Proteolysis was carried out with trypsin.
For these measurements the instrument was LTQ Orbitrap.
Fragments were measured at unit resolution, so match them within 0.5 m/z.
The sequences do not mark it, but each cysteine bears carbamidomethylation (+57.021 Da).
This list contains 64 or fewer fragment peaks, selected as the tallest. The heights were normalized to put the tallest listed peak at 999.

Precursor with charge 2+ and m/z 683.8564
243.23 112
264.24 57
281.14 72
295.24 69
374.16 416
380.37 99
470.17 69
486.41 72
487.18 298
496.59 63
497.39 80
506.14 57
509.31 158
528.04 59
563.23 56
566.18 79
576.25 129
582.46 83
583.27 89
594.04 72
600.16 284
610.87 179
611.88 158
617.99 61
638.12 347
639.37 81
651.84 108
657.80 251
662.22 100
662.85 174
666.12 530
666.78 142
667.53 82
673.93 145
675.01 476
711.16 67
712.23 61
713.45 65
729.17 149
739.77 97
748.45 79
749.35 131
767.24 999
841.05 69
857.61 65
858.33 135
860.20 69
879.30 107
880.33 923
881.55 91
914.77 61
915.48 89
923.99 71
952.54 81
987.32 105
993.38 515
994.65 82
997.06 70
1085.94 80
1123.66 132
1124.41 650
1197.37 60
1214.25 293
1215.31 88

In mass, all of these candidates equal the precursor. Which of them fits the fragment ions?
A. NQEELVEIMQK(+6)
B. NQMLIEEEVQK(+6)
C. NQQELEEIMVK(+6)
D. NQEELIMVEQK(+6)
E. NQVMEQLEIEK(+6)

Choice B, NQMLIEEEVQK(+6). b and y ions matched to peaks: 6 for A, 18 for B, 5 for C, 7 for D and 5 for E.

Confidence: secure
Labelled peaks:
  281.14 y2
  380.37 y3
  509.31 y4
  638.12 y5
  767.24 y6
  880.33 y7
  993.38 y8
  497.39 y8++
  1124.41 y9
  374.16 b3
  487.18 b4
  600.16 b5
  729.17 b6
  858.33 b7
  987.32 b8
  1214.25 b10
  470.17 b4-NH3
  583.27 b5-NH3
  711.16 b6-H2O
  1197.37 b10-NH3
  675.01 p-H2O++
  1215.31 b10 isotope